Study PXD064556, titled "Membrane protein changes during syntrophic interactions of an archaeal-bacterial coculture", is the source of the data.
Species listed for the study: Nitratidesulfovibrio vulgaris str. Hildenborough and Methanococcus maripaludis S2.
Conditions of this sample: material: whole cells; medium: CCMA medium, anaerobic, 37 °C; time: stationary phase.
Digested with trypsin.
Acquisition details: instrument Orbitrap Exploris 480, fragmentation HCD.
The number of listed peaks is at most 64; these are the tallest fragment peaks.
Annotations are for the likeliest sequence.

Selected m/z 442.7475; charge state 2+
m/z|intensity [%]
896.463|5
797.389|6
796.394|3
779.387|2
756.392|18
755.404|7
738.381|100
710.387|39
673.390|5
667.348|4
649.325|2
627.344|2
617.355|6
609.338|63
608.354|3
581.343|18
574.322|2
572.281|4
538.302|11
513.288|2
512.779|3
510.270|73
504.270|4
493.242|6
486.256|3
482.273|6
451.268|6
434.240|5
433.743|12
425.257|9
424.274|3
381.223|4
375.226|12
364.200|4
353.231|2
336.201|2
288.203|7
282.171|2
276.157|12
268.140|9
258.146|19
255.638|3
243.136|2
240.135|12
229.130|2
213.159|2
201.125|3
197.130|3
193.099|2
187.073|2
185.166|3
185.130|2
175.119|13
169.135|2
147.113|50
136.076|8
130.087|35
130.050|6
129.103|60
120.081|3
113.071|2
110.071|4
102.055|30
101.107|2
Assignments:
| m/z | ion |
|---|---|
| 147.113 | y1 |
| 276.157 | y2 |
| 375.226 | y3 |
| 504.270 | y4 |
| 617.355 | y5 |
| 268.140 | b2 |
| 381.223 | b3 |
| 510.270 | b4 |
| 255.638 | b4^2 |
| 609.338 | b5 |
| 738.381 | b6 |
| 129.103 | y1-H2O |
| 130.087 | y1-NH3 |
| 258.146 | y2-H2O |
| 486.256 | y4-H2O |
| 364.200 | b3-NH3 |
| 493.242 | b4-NH3 |
| 353.231 | a3 |
| 482.273 | a4 |
| 581.343 | a5 |
| 710.387 | a6 |
| 433.743 | prec-H2O^2 |
| 243.136 | internal LE |
| 101.107 | imm. K |
| 102.055 | imm. E |
Proposed peptide: [Gln->pyro-Glu]-QRLEVEK
P(correct): 99%
Could also be: nothing close
Formula: C38H65N11O13 | Precursor mass error: +4.6 ppm | Intensity explained: 76% | Backbone bonds with an ion: 5 of 6 | Protein match: Inosine-5'-monophosphate dehydrogenase (guaB, Q72D85) | Location: 79-85 | Precursor neutral mass: 883.480 Da | Stretches of unproven order: Q1-R2